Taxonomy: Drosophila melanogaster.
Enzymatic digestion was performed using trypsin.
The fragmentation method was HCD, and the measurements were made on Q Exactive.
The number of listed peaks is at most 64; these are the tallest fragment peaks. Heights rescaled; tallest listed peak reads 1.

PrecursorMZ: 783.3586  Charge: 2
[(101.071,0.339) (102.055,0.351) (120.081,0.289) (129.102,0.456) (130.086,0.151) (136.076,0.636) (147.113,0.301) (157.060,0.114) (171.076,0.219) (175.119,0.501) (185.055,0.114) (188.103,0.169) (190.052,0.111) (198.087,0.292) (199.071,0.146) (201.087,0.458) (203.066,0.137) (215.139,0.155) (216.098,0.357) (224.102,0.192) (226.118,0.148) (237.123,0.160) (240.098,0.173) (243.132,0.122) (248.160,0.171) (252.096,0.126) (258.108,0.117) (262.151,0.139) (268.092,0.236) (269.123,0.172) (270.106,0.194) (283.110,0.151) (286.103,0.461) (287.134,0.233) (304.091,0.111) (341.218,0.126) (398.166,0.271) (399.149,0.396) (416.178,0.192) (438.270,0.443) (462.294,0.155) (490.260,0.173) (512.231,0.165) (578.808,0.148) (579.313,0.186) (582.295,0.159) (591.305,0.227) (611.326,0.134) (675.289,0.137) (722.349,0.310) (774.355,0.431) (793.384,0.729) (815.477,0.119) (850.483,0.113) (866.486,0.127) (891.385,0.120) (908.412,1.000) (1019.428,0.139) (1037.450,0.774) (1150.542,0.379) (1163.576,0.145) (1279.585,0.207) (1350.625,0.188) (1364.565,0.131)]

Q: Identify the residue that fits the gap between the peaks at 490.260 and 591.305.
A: Gap of 101.045 observed, consistent with residue mass 101.048 for threonine (T).

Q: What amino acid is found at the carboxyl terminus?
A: R, arginine.

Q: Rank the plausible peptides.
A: QSAELEN[Deamidated]AMTSVER 99%

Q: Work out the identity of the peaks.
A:
908.412	y8
1037.450	y9
793.384	y7
175.119	y1
201.087	AE internal
774.355	parent-H2O^2
399.149	b4-NH3
1150.542	y10
216.098	b2
102.055	E immonium
101.071	a1
722.349	y6
198.087	b2-H2O
398.166	b4-H2O
287.134	b3
591.305	y5
1279.585	y11
270.106	b3-NH3
416.178	b4
1350.625	y12
490.260	y4
269.123	b3-H2O
188.103	a2
512.231	b5-NH3
215.139	EL-CO internal
199.071	b2-NH3
243.132	EL internal
891.385	y8-NH3

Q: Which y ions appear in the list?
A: y1, y4, y5, y6, y7, y8, y9, y10, y11 and y12.

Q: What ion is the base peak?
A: The peak at m/z 908.412 is y8: the last 8 residues (NAMTSVER), charge 1+.